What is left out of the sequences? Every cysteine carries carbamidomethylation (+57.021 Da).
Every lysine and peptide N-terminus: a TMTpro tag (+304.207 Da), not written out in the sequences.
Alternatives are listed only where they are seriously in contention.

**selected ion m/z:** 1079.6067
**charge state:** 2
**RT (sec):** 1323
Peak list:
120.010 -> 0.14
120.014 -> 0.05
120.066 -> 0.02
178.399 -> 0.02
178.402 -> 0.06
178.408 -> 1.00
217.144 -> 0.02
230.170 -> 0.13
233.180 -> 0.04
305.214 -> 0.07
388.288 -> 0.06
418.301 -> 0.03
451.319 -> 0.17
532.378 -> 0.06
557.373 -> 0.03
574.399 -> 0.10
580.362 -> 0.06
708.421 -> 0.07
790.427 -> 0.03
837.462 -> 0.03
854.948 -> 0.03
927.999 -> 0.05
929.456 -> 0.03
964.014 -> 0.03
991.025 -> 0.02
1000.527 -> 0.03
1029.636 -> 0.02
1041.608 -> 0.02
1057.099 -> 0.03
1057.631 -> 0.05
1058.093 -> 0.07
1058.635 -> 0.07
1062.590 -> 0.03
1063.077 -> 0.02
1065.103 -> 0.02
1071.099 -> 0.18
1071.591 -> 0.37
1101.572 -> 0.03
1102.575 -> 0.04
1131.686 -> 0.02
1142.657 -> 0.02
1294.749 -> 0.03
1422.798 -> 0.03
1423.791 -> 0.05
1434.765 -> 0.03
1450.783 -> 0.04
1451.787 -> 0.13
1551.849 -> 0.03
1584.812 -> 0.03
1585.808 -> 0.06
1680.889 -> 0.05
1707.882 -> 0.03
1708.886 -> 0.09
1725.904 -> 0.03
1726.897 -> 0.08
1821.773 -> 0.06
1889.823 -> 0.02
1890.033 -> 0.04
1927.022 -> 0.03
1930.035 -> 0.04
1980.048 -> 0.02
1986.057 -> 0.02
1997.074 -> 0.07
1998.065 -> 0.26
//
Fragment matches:
305.214	whole tag
418.301	b(1)
451.319	y(1)
557.373	b(2)-NH3
574.399	b(2)
580.362	y(2)
708.421	y(3)
837.462	y(4)
1000.527	y(5)
1029.636	a(7)
1057.631	b(7)
1071.099	prec-NH3(2+)
1071.591	prec-NH3(2+) M+1
1101.572	y(6)
1102.575	y(6) M+1
1422.798	a(10)
1423.791	a(10) M+1
1450.783	b(10)
1584.812	y(11)
1707.882	b(12)
ID: LRPGSIETYEQEK
Estimated probability: 99%
Molecular formula: C83[13C]14H158N20[15N]4O30 | Calculated monoisotopic mass: 2157.1927 Da | Share of listed intensity explained: 32% | Bond coverage: 8 of 12 | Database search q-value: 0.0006 | Taxon: Homo sapiens | Stretches of unproven order: P3-E7

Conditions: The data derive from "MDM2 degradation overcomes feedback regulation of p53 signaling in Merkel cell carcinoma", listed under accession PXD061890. Organism of origin: Homo sapiens. Proteolytic enzyme: trypsin. Run on Orbitrap Fusion Lumos, fragmented with HCD.